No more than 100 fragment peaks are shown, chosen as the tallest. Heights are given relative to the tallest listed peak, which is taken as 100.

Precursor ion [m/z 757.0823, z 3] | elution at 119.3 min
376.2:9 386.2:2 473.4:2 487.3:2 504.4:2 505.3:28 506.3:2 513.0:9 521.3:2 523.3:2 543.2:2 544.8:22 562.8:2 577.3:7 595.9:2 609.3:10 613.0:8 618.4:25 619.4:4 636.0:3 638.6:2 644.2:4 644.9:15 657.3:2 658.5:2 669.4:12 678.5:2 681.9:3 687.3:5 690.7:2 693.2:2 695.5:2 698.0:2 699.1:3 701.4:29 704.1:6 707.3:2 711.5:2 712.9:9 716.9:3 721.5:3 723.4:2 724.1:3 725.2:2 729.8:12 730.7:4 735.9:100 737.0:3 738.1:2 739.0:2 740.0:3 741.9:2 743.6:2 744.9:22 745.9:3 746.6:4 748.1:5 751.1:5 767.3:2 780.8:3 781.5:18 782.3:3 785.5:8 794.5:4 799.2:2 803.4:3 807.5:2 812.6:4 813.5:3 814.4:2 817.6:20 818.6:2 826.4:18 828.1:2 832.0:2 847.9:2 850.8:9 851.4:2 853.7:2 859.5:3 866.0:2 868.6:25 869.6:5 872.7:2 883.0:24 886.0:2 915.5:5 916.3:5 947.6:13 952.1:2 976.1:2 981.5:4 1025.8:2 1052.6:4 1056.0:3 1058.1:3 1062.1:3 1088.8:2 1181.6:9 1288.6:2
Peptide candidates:
1. (tmt)-RLPVM(ox)MDEALSYLEK(tmt) - 75%
2. (tmt)-RLPVMM(ox)DEALSYLEK(tmt) - 25%
Precursor neutral mass: 2268.225 Da
Peak labels (top candidate): 376.2 (y(1)) | 505.3 (y(2)) | 506.3 (y(2) isotope) | 544.8 (b(7)^2) | 609.3 (b(8)^2) | 618.4 (y(3)) | 619.4 (y(3) isotope) | 644.9 (b(9)^2) | 701.4 (b(10)^2) | 735.9 (b(11)-18^2) | 744.9 (b(11)^2) | 781.5 (y(4)) | 782.3 (y(4) isotope) | 817.6 (b(12)-18^2) | 826.4 (b(12)^2) | 851.4 (y(5)-17) | 868.6 (y(5)) | 869.6 (y(5) isotope) | 883.0 (b(13)^2) | 947.6 (b(14)^2) | 981.5 (y(6)) | 1052.6 (y(7)) | 1181.6 (y(8)) | 1288.6 (b(9))

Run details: Biological source: Homo sapiens. Conditions of this sample: fraction: 17. The digestion used trypsin. The measurements used Orbitrap Fusion Lumos as the mass spectrometer and CID for fragmentation. Fragment tolerance: 0.5 m/z.